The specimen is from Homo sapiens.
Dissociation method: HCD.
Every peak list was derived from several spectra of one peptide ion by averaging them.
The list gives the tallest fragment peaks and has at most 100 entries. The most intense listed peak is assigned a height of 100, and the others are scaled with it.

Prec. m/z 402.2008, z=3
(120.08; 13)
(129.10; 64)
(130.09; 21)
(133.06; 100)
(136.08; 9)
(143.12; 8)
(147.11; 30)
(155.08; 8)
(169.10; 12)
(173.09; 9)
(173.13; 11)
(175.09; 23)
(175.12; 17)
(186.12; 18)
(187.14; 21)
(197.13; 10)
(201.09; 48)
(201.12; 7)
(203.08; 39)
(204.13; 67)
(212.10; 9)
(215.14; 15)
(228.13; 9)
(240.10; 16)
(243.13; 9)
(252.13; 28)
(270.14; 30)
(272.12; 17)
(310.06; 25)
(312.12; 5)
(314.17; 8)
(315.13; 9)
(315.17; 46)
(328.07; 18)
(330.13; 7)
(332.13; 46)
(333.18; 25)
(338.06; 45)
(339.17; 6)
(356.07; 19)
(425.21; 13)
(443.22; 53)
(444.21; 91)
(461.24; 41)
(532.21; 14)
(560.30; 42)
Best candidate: MAEAELVQEGK 0.99
Modified residues: none | Elemental formula: C50H85N13O19S | Calculated mass: 1203.5805 Da | Source protein: Caspase-14 (CASP14, P31944) | Protein positions: 213-223 | Species: Homo sapiens
Fragment matches:
| m/z | ion |
|---|---|
| 129.10 | y1-H2O |
| 130.09 | y1-NH3 |
| 147.11 | y1 |
| 173.09 | int(AE-CO) |
| 175.09 | a2 |
| 186.12 | y2-H2O |
| 201.09 | int(AE) |
| 203.08 | b2 |
| 204.13 | y2 |
| 215.14 | int(EL-CO) |
| 228.13 | int(VQ) |
| 243.13 | int(EL) |
| 272.12 | int(AEA) |
| 312.12 | int(EAE-H2O) |
| 314.17 | int(AEL) |
| 315.13 | int(QEG) |
| 315.17 | y3-H2O |
| 330.13 | int(EAE) |
| 332.13 | b3 |
| 333.18 | y3 |
| 443.22 | y4-H2O |
| 444.21 | y4-NH3 |
| 461.24 | y4 |
| 532.21 | b5 |
| 560.30 | y5 |